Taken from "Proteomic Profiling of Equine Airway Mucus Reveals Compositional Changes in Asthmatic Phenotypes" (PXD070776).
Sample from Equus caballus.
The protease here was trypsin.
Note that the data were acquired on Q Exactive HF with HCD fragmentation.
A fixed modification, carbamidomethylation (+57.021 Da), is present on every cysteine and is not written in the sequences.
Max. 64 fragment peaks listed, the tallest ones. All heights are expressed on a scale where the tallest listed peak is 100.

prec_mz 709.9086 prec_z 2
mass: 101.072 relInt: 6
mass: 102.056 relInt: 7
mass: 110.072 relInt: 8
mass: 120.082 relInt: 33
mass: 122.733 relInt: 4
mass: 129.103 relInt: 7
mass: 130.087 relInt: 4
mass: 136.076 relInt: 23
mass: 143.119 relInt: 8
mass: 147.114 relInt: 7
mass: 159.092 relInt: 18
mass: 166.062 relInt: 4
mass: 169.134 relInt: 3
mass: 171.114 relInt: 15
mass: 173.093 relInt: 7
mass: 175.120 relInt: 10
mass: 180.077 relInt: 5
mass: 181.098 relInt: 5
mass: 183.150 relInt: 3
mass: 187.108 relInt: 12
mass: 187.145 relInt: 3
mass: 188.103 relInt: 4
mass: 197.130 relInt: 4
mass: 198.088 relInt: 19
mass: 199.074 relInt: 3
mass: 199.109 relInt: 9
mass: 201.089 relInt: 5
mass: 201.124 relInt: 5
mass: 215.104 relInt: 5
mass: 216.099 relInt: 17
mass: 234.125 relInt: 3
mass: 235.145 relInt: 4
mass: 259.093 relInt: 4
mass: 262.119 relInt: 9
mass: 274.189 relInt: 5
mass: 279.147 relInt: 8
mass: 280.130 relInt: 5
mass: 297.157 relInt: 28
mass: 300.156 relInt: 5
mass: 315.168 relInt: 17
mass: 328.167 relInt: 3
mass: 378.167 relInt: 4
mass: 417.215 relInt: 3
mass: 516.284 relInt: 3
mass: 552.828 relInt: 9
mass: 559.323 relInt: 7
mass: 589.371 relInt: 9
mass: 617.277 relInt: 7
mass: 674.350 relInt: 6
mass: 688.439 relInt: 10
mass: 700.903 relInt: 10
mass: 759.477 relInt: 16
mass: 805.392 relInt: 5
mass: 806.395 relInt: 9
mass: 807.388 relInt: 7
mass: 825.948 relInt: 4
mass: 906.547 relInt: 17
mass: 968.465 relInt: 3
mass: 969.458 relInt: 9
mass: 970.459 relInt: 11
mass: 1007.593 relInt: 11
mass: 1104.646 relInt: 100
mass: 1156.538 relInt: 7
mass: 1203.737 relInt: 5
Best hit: QSVPTFAVTSLLR (0.99)
Calculated monoisotopic mass: 1417.7929 Da; Error: +6.9 ppm; Backbone bonds with an ion: 8 of 12; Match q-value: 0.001; Termini: one end was not made by the enzyme; Order not shown by the fragments: Q1-S2, T9-L12
Annotated peaks:
mass: 101.072 relInt: 6 assignment: a1
mass: 102.056 relInt: 7 assignment: none
mass: 110.072 relInt: 8 assignment: none
mass: 120.082 relInt: 33 assignment: immonium F
mass: 122.733 relInt: 4 assignment: none
mass: 129.103 relInt: 7 assignment: none
mass: 130.087 relInt: 4 assignment: none
mass: 136.076 relInt: 23 assignment: none
mass: 143.119 relInt: 8 assignment: int AV-28
mass: 147.114 relInt: 7 assignment: none
mass: 159.092 relInt: 18 assignment: none
mass: 166.062 relInt: 4 assignment: none
mass: 169.134 relInt: 3 assignment: int VP-28
mass: 171.114 relInt: 15 assignment: int AV
mass: 173.093 relInt: 7 assignment: none
mass: 175.120 relInt: 10 assignment: y1
mass: 180.077 relInt: 5 assignment: none
mass: 181.098 relInt: 5 assignment: int PT-18
mass: 183.150 relInt: 3 assignment: none
mass: 187.108 relInt: 12 assignment: int SV
mass: 187.145 relInt: 3 assignment: none
mass: 188.103 relInt: 4 assignment: a2
mass: 197.130 relInt: 4 assignment: int VP
mass: 198.088 relInt: 19 assignment: b2-18
mass: 199.074 relInt: 3 assignment: b2-17
mass: 199.109 relInt: 9 assignment: int PT
mass: 201.089 relInt: 5 assignment: none
mass: 201.124 relInt: 5 assignment: int VT
mass: 215.104 relInt: 5 assignment: none
mass: 216.099 relInt: 17 assignment: b2
mass: 234.125 relInt: 3 assignment: none
mass: 235.145 relInt: 4 assignment: none
mass: 259.093 relInt: 4 assignment: none
mass: 262.119 relInt: 9 assignment: none
mass: 274.189 relInt: 5 assignment: none
mass: 279.147 relInt: 8 assignment: none
mass: 280.130 relInt: 5 assignment: none
mass: 297.157 relInt: 28 assignment: b3-18
mass: 300.156 relInt: 5 assignment: none
mass: 315.168 relInt: 17 assignment: b3
mass: 328.167 relInt: 3 assignment: none
mass: 378.167 relInt: 4 assignment: none
mass: 417.215 relInt: 3 assignment: int PTFA
mass: 516.284 relInt: 3 assignment: int PTFAV
mass: 552.828 relInt: 9 assignment: y10^2
mass: 559.323 relInt: 7 assignment: none
mass: 589.371 relInt: 9 assignment: y5
mass: 617.277 relInt: 7 assignment: none
mass: 674.350 relInt: 6 assignment: none
mass: 688.439 relInt: 10 assignment: y6
mass: 700.903 relInt: 10 assignment: precursor-18^2
mass: 759.477 relInt: 16 assignment: y7
mass: 805.392 relInt: 5 assignment: none
mass: 806.395 relInt: 9 assignment: none
mass: 807.388 relInt: 7 assignment: none
mass: 825.948 relInt: 4 assignment: none
mass: 906.547 relInt: 17 assignment: y8
mass: 968.465 relInt: 3 assignment: none
mass: 969.458 relInt: 9 assignment: none
mass: 970.459 relInt: 11 assignment: none
mass: 1007.593 relInt: 11 assignment: y9
mass: 1104.646 relInt: 100 assignment: y10
mass: 1156.538 relInt: 7 assignment: none
mass: 1203.737 relInt: 5 assignment: none